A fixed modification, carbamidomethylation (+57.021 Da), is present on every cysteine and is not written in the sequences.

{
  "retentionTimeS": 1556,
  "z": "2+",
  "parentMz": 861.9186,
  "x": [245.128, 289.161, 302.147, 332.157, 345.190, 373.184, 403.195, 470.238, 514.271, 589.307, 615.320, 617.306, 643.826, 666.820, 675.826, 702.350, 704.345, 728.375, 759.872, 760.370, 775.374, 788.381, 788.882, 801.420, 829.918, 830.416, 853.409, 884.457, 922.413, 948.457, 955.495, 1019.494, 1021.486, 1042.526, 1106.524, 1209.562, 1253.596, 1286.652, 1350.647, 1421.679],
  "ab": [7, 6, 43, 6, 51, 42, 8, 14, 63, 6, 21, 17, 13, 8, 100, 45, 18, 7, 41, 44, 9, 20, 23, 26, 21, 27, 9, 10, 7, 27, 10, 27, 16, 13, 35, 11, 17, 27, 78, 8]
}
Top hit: FGPAPFSAM(ox)VSTPQNR, probability 0.99
Calculated mass: 1721.8195 Da
Explained intensity: 98%
Backbone bonds with an ion: 13 of 15
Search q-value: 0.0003
Protein: Chitinase-like protein 3 (Chil3, O35744)
Location: 101-116
Taxon: Mus musculus
Stretches of unproven order: P13-Q14, N15-R16
Labelled peaks:
| m/z | ion |
|---|---|
| 675.826 | y12++ |
| 1350.647 | y12+ |
| 514.271 | y4+ |
| 345.190 | a4+ |
| 702.350 | y6+ |
| 760.370 | y14++ 13C |
| 302.147 | b3+ |
| 373.184 | b4+ |
| 759.872 | y14++ |
| 1106.524 | y10+ |
| 948.457 | y8+ |
| 1019.494 | y9+ |
| 1286.652 | y12-CH4SO+ |
| 830.416 | precursor-CH4SO++ 13C |
| 801.420 | y7+ |
| 788.882 | y15++ 13C |
| 829.918 | precursor-CH4SO++ |
| 615.320 | y5+ |
| 788.381 | y15++ |
| 704.345 | b7+ |
| 617.306 | b6+ |
| 1253.596 | y11+ |
| 1021.486 | b10+ |
| 470.238 | b5+ |
| 1042.526 | y10-CH4SO+ |
| 643.826 | y12-CH4SO++ |
| 1209.562 | b12+ |
| 955.495 | y9-CH4SO+ |
| 884.457 | y8-CH4SO+ |
| 853.409 | precursor-NH3++ |
| 775.374 | b8+ |
| 403.195 | int(APFS) |
| 666.820 | y12-H2O++ |
| 1421.679 | y13+ |
| 245.128 | int(PF) |
| 922.413 | b9+ |
| 289.161 | y2+ |

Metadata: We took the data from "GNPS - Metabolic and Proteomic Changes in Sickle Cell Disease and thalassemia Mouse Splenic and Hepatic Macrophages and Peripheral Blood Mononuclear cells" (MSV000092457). Source species: Mus musculus. Recorded for this sample: material: spleen macrophages; health: beta-thalassemia; genotype: Hbbth3/+ (heterozygous beta1/beta2 globin deletion). Proteins were digested with trypsin. The data come from timsTOF Pro 2.